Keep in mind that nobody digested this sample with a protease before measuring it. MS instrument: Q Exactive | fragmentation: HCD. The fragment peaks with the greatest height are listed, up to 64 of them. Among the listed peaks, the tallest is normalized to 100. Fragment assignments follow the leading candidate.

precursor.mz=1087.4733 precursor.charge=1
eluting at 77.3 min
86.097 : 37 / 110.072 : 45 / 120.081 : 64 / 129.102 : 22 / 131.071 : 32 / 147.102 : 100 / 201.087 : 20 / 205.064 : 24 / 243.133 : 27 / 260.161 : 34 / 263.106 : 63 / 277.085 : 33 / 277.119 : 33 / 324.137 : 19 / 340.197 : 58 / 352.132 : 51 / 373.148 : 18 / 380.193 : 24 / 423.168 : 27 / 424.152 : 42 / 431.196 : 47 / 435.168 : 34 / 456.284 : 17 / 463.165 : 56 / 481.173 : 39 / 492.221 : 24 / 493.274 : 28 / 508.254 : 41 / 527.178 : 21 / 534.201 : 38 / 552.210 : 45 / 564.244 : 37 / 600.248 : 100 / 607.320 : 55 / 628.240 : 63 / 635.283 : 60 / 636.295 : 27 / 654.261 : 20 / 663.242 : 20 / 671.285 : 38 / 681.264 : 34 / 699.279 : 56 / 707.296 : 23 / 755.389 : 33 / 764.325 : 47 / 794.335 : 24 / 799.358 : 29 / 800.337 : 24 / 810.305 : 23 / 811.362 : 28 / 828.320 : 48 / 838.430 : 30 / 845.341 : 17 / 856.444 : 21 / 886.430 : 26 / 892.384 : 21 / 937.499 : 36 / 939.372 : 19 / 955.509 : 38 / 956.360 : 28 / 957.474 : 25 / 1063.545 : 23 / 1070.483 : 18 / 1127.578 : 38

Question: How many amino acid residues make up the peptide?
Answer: Length: 9 residues.

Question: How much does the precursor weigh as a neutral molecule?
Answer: 1086.466 Da = 1 × (m/z − 1.00728).

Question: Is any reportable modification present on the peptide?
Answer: Yes - oxidation on M3.

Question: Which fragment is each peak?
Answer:
y2 260.161
y7 811.362
b2 277.119
b3 424.152
b4 481.173
b5 628.240
b6 699.279
b7 828.320
y7-NH3 794.335
b4-H2O 463.165
b5-CH4SO 564.244
b6-CH4SO 635.283
b6-H2O 681.264
b7-CH4SO 764.325
b7-H2O 810.305
b8-CH4SO 892.384
a5 600.248
a6 671.285
internal M(ox)GF 352.132
internal M(ox)GFA 423.168
imm L/I 86.097
imm F 120.081

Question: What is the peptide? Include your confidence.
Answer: FEM(ox)GFAEQL
Estimated probability: 99%

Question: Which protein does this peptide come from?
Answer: ATP-dependent RNA helicase DDX54 (DDX54, Q8TDD1), residues 253 to 261.

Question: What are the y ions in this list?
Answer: y2 and y7.